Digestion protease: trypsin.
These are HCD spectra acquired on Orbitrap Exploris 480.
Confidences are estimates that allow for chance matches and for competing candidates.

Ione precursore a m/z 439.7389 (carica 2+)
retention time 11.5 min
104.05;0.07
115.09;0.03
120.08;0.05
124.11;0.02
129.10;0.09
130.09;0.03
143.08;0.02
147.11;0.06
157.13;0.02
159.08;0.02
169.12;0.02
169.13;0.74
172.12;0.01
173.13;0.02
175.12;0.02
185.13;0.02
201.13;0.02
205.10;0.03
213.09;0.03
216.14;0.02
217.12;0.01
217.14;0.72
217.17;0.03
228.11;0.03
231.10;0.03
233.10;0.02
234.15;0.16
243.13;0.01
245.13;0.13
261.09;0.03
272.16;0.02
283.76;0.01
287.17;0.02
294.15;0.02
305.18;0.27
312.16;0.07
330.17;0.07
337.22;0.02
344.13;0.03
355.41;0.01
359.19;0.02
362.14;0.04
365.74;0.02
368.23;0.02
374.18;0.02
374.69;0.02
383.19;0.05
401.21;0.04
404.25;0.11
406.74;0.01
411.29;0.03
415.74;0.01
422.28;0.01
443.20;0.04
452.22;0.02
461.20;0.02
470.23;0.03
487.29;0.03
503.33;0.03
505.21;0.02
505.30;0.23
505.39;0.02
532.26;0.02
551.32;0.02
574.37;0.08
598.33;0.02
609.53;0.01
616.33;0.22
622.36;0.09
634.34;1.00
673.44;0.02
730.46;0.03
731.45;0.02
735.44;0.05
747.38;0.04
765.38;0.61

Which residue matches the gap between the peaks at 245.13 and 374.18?
Between the peaks lies a gap of 129.05, matching glutamate (E), for which the residue mass is 129.04.

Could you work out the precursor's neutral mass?
877.463 Da = 2 × (m/z − 1.00728).

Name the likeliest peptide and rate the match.
  LMETVASK (prob. 0.99)

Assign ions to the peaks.
m/z 104.05: imm(M)
m/z 129.10: y1-H2O
m/z 130.09: y1-NH3
m/z 147.11: y1
m/z 159.08: internal AS
m/z 173.13: internal TV-CO
m/z 201.13: internal TV
m/z 213.09: internal ET-H2O
m/z 216.14: y2-H2O
m/z 217.12: y2-NH3
m/z 217.14: a2
m/z 231.10: internal ET
m/z 233.10: internal ME-CO
m/z 234.15: y2
m/z 245.13: b2
m/z 261.09: internal ME
m/z 272.16: internal TVA
m/z 287.17: y3-H2O
m/z 305.18: y3
m/z 312.16: internal ETV-H2O
m/z 330.17: internal ETV
m/z 344.13: internal MET-H2O
m/z 359.19: internal TVAS
m/z 362.14: internal MET
m/z 374.18: b3
m/z 383.19: y7++
m/z 401.21: internal ETVA
m/z 404.25: y4
m/z 487.29: y5-H2O
m/z 505.30: y5
m/z 616.33: y6-H2O
m/z 634.34: y6
m/z 747.38: y7-H2O
m/z 765.38: y7

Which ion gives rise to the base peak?
Peak m/z 634.34 -> y6: the last 6 residues (ETVASK), charge 1+.

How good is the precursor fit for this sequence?
Theoretical m/z = 439.7362, thus error = +6.1 ppm.

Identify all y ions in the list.
y1, y2, y3, y4, y5, y6 and y7.